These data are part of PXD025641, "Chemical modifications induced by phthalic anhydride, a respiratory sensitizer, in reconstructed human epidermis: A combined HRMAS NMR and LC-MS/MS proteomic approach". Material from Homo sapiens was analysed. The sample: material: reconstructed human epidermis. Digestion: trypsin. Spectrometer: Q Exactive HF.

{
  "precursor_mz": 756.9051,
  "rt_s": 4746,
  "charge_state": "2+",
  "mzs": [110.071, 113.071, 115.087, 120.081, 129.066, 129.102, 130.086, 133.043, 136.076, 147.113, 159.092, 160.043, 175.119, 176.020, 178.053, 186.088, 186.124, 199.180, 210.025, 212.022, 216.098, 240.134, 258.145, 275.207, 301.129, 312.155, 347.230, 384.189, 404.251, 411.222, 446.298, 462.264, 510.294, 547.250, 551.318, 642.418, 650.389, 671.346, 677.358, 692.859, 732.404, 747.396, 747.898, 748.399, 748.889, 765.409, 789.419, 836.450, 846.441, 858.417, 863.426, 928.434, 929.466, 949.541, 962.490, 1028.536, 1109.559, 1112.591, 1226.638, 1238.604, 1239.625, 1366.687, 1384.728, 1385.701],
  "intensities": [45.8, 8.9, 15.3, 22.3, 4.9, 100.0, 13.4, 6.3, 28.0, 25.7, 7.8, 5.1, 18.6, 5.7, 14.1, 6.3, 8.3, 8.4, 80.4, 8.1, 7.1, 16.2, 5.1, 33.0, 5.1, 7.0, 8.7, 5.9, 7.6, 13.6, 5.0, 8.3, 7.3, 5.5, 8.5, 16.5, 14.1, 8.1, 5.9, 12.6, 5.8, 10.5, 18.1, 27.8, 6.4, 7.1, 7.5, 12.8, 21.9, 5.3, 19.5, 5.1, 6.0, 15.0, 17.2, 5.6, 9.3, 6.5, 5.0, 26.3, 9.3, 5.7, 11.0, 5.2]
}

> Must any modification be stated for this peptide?
No, nothing to report.

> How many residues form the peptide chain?
13 residues in total.

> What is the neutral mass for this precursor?
1511.796 Da, obtained as 2 × (m/z − 1.00728).

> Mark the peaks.
y1 at 147.113, y2 at 275.207, y3 at 404.251, y4 at 551.318, y5 at 650.389, y6 at 765.409, y7 at 836.450, y8 at 949.541, y9 at 1112.591, y10 at 1226.638, y12^2 at 692.859, b2 at 186.124, b6 at 677.358, b7 at 748.399, b8 at 863.426, b9 at 962.490, b10 at 1109.559, b11 at 1238.604, b12 at 1366.687, y1-H2O at 129.102, y1-NH3 at 130.086, y6-H2O at 747.396, b4-NH3 at 384.189, b5-NH3 at 547.250, prec-H2O^2 at 747.898, TN internal at 216.098, EK-H2O internal at 240.134, EK internal at 258.145, imm. F at 120.081, imm. Y at 136.076

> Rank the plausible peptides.
KGTNYLADVFEKK
Estimated probability: 0.99